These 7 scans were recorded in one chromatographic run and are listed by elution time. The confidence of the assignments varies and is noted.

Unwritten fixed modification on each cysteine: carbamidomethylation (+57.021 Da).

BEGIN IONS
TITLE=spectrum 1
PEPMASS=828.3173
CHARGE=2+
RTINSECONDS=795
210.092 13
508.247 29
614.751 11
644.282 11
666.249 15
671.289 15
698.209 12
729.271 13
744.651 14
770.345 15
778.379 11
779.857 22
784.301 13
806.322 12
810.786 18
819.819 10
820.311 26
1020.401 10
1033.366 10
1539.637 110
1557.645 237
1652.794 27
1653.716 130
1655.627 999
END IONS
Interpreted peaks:
1655.627	prec
508.247	y4
698.209	b7
819.819	prec-NH3^2
1033.366	b10
Proposed peptides: {"AEASS(+79.97)GDHPTDTEMK": "25%", "AEAS(+79.97)SGDHPTDTEMK": "20%", "AEASSGDHPT(+79.97)DTEMK": "15%"}
These differ only in where the modification sits.
Observed mass: 1654.620 Da

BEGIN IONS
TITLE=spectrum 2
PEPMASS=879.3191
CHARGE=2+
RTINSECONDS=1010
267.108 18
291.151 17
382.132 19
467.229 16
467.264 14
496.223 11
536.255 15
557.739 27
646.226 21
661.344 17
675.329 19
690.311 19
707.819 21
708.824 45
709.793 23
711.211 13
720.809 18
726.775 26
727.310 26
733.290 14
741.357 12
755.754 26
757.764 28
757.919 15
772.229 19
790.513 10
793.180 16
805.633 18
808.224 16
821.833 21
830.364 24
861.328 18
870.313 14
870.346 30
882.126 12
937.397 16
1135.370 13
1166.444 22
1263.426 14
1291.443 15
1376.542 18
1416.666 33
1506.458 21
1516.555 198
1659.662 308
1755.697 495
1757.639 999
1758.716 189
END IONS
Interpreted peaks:
1757.639	prec
382.132	b3
772.229	y6-H2O
267.108	b2
870.313	prec-H2O^2
1263.426	y10
1135.370	y9
Proposed peptides: {"HEDLQTDES(+79.97)SMDDR": "40%", "HEDLQTDESS(+79.97)MDDR": "35%", "HEDLQT(+79.97)DESSMDDR": "15%"}
These differ only in where the modification sits.
Observed mass: 1756.624 Da

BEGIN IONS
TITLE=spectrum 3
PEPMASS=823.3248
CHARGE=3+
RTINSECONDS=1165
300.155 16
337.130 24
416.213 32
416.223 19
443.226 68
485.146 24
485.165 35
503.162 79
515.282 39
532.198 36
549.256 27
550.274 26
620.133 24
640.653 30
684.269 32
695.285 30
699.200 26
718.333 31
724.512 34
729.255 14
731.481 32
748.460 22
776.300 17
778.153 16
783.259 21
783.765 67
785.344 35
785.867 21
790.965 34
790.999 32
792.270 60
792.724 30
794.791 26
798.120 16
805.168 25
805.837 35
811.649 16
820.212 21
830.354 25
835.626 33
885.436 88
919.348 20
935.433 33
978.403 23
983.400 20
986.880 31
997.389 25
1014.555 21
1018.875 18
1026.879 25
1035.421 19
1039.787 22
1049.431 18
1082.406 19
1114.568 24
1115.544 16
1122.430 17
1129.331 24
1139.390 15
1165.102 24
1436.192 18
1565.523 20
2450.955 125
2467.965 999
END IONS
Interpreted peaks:
2467.965	prec
885.436	y9
503.162	b4
783.765	b13-NH3^2
792.270	b13^2
515.282	y5
805.837	y15^2
684.269	y13^2
416.213	y4
549.256	y11-H3PO4^2
1026.879	b18^2
485.146	b4-H2O
783.259	b13-H2O^2
1565.523	b13-H2O
983.400	y18^2
729.255	b6
Proposed peptides: {"EEDEPEERSGDET(+79.97)PGSEVPGDK": "75%", "EEDEPEERS(+79.97)GDETPGSEVPGDK": "10%"}
These differ only in where the modification sits.
Observed mass: 2466.953 Da

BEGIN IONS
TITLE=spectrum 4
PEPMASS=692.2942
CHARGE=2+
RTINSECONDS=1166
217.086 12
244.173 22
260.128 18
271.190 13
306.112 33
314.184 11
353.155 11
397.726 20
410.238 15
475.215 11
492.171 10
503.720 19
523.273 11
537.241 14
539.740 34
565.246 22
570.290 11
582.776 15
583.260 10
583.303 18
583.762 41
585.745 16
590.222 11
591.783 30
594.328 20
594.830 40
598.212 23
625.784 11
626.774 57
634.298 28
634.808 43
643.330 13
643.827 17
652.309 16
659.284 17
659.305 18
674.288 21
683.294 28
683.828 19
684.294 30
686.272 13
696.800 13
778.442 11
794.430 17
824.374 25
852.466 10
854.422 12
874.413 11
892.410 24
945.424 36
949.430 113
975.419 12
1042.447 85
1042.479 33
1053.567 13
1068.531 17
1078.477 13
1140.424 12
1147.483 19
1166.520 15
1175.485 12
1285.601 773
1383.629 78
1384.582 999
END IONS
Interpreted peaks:
949.430	y8
1042.447	b10-H3PO4
626.774	y11^2
539.740	y9^2
306.112	b3
683.294	prec-H2O^2
824.374	b8-H2O
892.410	y7
397.726	y7-H3PO4^2
1147.483	y10-H2O
794.430	y7-H3PO4
686.272	b7
1078.477	y9
1140.424	b10
874.413	y7-H2O
475.215	y8^2
492.171	b5
583.260	y10^2
Proposed peptides: {"MSSEGPPRMS(+79.97)PK": "99%"}
Observed mass: 1382.574 Da

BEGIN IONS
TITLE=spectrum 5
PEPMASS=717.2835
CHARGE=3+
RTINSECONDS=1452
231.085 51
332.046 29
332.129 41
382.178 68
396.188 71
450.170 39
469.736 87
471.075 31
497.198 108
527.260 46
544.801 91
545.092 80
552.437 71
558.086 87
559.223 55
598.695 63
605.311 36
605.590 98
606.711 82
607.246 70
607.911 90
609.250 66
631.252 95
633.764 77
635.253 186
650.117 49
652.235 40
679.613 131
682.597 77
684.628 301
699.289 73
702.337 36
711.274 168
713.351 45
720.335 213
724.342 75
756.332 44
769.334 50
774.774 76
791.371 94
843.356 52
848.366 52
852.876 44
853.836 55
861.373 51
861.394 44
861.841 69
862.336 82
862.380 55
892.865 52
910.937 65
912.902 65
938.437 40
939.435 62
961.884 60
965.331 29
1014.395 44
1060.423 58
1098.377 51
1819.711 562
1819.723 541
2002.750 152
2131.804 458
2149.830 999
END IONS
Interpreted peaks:
1819.723	y16
684.628	prec-H3PO4^3
720.335	y6
711.274	prec-H2O^3
497.198	b5-H2O
631.252	b12-H3PO4^2
791.371	y7
606.711	b11^2
862.336	y15^2 13C
396.188	y7^2
607.246	y16^3
861.841	y15^2
861.373	y16-H3PO4^2
652.235	internal PSGKS(+79.97)D
938.437	y8
605.311	y5
965.331	b9-NH3
Proposed peptides: {"DNTPSGKS(+79.97)DDDFADFHSSK": "75%", "DNTPS(+79.97)GKSDDDFADFHSSK": "10%"}
These differ only in where the modification sits.
Observed mass: 2148.829 Da

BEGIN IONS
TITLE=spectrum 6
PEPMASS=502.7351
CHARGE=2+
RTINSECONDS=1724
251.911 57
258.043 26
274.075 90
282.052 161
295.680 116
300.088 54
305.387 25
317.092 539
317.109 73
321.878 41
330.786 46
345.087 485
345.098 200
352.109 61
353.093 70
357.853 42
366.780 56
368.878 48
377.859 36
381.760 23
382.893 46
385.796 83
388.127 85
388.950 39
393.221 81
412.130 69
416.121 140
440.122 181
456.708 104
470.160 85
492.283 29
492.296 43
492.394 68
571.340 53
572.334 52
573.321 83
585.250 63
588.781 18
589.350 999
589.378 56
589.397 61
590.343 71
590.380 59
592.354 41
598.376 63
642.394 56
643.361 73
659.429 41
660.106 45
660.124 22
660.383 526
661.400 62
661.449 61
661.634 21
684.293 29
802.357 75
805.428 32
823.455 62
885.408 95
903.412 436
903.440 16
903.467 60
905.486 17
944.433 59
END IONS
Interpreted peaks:
589.350	y5
317.092	a2
660.383	y6
345.087	b2
903.412	y7
416.121	b3
388.127	a3
393.221	y3
643.361	y6-NH3
412.130	internal Y(+79.97)AP
492.296	y4
Proposed peptides: {"TY(+79.97)APVAFR": "99%"}
Observed mass: 1003.456 Da

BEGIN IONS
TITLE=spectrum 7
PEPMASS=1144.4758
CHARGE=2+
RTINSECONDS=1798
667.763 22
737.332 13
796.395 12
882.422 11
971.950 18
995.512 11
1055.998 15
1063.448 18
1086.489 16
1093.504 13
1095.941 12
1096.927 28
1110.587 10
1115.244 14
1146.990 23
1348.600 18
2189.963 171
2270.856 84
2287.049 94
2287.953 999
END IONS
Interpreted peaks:
2287.953	prec
1093.504	y9-NH3
995.512	y8
882.422	y7
Proposed peptides: {"RTGS(+79.97)NISGAS(+79.97)SDISLDEQYK": "10%", "RTGS(+79.97)NISGASS(+79.97)DISLDEQYK": "5%", "RTGSNIS(+79.97)GAS(+79.97)SDISLDEQYK": "5%", "RTGSNIS(+79.97)GASS(+79.97)DISLDEQYK": "5%"}
These differ only in where the modification sits.
Observed mass: 2286.937 Da

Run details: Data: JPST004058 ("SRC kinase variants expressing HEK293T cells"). Sample origin: Homo sapiens. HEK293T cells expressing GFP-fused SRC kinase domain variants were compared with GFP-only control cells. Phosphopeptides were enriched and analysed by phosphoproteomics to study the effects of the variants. Conditions of this sample: strain: HEK293T; material: cell lysate; extract: TiO2 phosphopeptide enrichment. enzyme=trypsin.